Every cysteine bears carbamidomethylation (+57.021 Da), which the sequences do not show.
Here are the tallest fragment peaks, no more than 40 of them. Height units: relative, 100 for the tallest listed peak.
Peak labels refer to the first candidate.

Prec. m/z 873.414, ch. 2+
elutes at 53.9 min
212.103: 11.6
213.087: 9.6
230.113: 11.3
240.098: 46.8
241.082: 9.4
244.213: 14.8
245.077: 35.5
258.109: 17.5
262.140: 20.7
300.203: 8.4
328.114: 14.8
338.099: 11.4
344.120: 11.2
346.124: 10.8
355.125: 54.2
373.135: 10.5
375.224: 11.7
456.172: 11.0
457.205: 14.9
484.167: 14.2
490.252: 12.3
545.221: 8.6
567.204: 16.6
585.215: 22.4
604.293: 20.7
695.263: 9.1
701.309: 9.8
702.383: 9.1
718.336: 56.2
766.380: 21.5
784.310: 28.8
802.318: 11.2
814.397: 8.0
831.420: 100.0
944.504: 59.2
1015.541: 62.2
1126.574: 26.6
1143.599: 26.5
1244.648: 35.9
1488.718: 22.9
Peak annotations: 230.11 a2, 240.10 b2-H2O, 241.08 b2-NH3, 245.08 int DE, 258.11 b2, 262.14 y2, 328.11 int DET-H2O, 344.12 int NND, 346.12 int DET, 355.13 b3-H2O, 373.14 b3, 375.22 y3, 457.21 int LNND, 484.17 b4-H2O, 490.25 y4, 585.22 b5-H2O, 604.29 y5, 701.31 y6-NH3, 718.34 y6, 784.31 b7-H2O, 802.32 b7, 814.40 y7-NH3, 831.42 y7, 944.50 y8, 1015.54 y9, 1126.57 y10-NH3, 1143.60 y10, 1244.65 y11, 1488.72 y13
Best candidate: EQDETQAILNNDIDK
Chance of being right: 99%
PTMs: none
Molecular formula: C71H116N20O31
Calculated monoisotopic mass: 1744.8115 Da
Intensity explained: 86%
Backbone bonds with an ion: 12 of 14
From protein: Longin-type vesicle-associated membrane protein, putative (EHI_170040, A0A8U0WPP3)
Protein positions: 135-149
Precursor neutral mass: 1744.813 Da
Order taken from the database: E1-Q2, D14-K15

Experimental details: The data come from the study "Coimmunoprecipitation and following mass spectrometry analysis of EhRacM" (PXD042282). Organism of origin: Entamoeba histolytica HM-1:IMSS. Sample conditions: strain: HM-1:IMSS; material: trophozoites; genotype: empty vector (pEhEx-HA mock); treatment: DSP crosslinking; medium: BIS medium; extract: anti-HA co-immunoprecipitation eluate. Proteins were proteolysed with trypsin. The instrument was Orbitrap Fusion Lumos.